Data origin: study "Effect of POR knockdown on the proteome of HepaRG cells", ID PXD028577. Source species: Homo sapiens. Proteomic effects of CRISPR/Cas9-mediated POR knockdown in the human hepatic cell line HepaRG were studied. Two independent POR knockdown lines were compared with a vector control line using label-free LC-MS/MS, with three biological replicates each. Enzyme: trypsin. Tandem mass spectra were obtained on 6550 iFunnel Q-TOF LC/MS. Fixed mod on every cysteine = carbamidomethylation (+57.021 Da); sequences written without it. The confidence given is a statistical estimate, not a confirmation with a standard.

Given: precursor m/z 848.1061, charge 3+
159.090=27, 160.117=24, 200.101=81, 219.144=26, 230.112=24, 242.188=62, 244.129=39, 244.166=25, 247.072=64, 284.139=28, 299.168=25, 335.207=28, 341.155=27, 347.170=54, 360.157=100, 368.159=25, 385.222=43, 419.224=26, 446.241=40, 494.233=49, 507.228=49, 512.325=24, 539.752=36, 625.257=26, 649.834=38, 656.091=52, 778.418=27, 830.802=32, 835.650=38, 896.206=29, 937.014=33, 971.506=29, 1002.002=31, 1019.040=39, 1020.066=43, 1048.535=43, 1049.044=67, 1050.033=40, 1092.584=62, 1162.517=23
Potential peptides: {"DMIFYGFLKPWLGDGLLLSGGDK": 0.60}
Precursor neutral mass: 2541.296 Da
Interpreted peaks: 159.090 [imm W]; 244.129 [y(2)-H2O]; 247.072 [b(2)]; 360.157 [b(3)]; 368.159 [int. FYG]; 507.228 [b(4)]; 778.418 [y(15)^2]; 937.014 [y(18)^2]